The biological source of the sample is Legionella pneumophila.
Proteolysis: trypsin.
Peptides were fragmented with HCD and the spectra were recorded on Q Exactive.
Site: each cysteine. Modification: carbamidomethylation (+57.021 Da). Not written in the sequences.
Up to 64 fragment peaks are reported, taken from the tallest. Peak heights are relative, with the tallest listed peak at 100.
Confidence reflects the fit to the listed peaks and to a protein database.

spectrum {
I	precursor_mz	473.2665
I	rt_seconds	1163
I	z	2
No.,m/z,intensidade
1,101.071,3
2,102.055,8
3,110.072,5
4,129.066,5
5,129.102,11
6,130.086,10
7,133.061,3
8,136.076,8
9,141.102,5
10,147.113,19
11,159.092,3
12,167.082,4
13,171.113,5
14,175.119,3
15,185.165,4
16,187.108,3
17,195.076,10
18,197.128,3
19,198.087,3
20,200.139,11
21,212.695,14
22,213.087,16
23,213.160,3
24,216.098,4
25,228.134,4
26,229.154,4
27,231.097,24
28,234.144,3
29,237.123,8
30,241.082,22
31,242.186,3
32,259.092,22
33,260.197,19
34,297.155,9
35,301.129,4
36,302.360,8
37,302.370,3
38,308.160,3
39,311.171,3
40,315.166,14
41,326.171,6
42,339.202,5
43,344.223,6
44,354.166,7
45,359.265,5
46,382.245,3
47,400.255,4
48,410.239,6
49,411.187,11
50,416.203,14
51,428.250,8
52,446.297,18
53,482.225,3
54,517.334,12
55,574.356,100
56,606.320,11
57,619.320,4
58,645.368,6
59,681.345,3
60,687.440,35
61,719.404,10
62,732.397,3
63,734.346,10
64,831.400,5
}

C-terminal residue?
K, that is, lysine.

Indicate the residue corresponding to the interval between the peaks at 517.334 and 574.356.
Subtraction gives 57.022, which matches the residue mass of glycine (G) (57.021).

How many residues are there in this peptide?
The peptide has 9 residues.

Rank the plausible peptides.
EEIGASVIK
Conf.: 0.99

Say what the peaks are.
574.356 = y6+, 687.440 = y7+, 231.097 = a2+, 259.092 = b2+, 241.082 = b2-H2O+, 260.197 = y2+, 147.113 = y1+, 446.297 = y4+, 315.166 = internal GASV, 517.334 = y5+, 129.102 = y1-H2O+, 411.187 = b4-H2O+, 130.086 = y1-NH3+, 102.055 = a1+, 354.166 = b3-H2O+, 344.223 = y7++, 171.113 = internal IG, 129.066 = internal GA, 359.265 = y3+, 185.165 = internal VI-CO, 216.098 = internal GAS, 482.225 = b5-H2O+, 187.108 = internal SV, 101.071 = internal GA-CO, 242.186 = y2-H2O+, 198.087 = internal GAS-H2O, 213.160 = internal VI

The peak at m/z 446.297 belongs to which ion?
For m/z 446.297, the assignment is y4+: the last 4 residues (SVIK), charge 1+.